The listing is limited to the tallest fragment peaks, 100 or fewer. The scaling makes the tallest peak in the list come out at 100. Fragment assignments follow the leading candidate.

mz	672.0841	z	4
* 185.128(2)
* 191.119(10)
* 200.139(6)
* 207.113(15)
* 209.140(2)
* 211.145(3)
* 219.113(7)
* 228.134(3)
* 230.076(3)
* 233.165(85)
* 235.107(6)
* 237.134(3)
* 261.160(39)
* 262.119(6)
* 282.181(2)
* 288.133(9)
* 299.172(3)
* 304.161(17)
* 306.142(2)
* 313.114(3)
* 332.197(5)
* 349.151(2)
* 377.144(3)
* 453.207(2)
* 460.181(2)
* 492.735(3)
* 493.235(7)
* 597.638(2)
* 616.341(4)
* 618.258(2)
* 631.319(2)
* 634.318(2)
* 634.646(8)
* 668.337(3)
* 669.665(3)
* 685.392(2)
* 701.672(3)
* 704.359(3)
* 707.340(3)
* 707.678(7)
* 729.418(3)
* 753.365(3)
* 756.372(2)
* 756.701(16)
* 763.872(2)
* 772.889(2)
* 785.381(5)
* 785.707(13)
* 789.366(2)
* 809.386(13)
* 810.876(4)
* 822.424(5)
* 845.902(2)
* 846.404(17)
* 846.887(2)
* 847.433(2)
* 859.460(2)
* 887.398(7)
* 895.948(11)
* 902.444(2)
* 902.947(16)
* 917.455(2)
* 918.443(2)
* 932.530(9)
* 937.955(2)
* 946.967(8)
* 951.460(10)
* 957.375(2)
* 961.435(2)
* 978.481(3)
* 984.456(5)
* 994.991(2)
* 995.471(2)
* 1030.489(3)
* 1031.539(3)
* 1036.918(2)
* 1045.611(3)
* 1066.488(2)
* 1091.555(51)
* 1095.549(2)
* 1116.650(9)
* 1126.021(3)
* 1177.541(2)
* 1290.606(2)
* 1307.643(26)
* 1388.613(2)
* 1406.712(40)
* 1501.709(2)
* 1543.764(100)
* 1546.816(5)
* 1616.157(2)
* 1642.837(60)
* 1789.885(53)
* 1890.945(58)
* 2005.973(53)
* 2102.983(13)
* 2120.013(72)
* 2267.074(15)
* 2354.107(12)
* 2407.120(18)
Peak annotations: 978.481 [y8] | 1091.555 [y9 +L] | 1307.643 [y11 +TD] | 1406.712 [y12 +V] | 1543.764 [y13 +H] | 1642.837 [y14 +V] | 1789.885 [y15 +F] | 1890.945 [y16 +T] | 2005.973 [y17 +D] | 2120.013 [y18 +N] | 707.340 [y18+++] | 2267.074 [y19 +F] | 756.372 [y19+++] | 2354.107 [y20 +S] | 1177.541 [y20++] | 785.381 [y20+++] | 261.160 [b2 +IF] | 332.197 [b3 +A] | 961.435 [y8-NH3] | 1290.606 [y11-NH3] | 763.872 [y13-NH3++] | 994.991 [y17-NH3++] | 2102.983 [y18-NH3] | 2407.120 [y21-H2O] | 789.366 [b14-NH3++] | 845.902 [b15-NH3++] | 917.455 [b17-H2O++] | 233.165 [a2] | 191.119 [internal FA-CO] | 207.113 [internal SF-CO] | 209.140 [internal VH-CO] | 219.113 [internal FA] | 230.076 [internal ND] | 235.107 [internal SF] | 237.134 [internal VH] | 262.119 [internal FN] | 288.133 [internal FAS-H2O] | 306.142 [internal FAS] | 349.151 [internal SFN] | 377.144 [internal FND] | 453.207 [internal HVTD] | 707.678 [y18+++ M+1]
Likeliest peptide: IFASFNDTFVHVTDLSGRETIC[Carbamidomethyl]R (0.99)
Chemical formula: C118H181N33O37S | Monoisotopic mass: 2684.3017 Da | Precursor error: +2.1 ppm | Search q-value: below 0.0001 | Protein's organism: Sordaria macrospora

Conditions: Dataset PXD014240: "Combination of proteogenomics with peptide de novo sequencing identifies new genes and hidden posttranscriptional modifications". This sample is of Sordaria macrospora origin. Recorded for this sample: strain: R19027 (wild type); genotype: wild type; genome: PRJNA391581; material: mycelium; time: 7 days; medium: BMM liquid medium; method: trypsin digestion, pH 8. The protease here was trypsin.